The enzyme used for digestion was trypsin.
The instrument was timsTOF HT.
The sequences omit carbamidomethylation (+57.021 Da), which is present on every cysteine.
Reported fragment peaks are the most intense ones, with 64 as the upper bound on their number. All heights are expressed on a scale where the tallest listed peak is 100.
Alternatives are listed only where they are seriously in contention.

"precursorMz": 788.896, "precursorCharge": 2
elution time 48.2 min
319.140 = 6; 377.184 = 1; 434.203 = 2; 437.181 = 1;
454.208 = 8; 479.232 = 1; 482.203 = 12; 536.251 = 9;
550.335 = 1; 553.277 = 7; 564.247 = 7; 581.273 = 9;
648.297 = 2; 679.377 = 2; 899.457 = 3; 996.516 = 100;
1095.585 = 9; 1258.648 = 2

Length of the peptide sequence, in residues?
13 residues in total.

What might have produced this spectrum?
GFNYVPGYEYVLR (0.99)

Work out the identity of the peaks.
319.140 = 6 b3; 377.184 = 1 int. NYV; 434.203 = 2 ?; 437.181 = 1 ?;
454.208 = 8 a4; 479.232 = 1 ?; 482.203 = 12 b4; 536.251 = 9 ?;
550.335 = 1 y4; 553.277 = 7 a5; 564.247 = 7 b5-NH3; 581.273 = 9 b5;
648.297 = 2 ?; 679.377 = 2 y5; 899.457 = 3 y7; 996.516 = 100 y8;
1095.585 = 9 y9; 1258.648 = 2 y10

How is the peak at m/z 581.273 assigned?
m/z 581.273 is due to b5, that is, the first 5 residues (GFNYV), charge 1+.

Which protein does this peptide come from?
DUF4377 domain-containing protein (D1631_09480, A0A3M7TF52), residues 79 to 91; number of other genes with the same peptide: 1.

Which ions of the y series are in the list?
y4, y5, y7, y8, y9 and y10.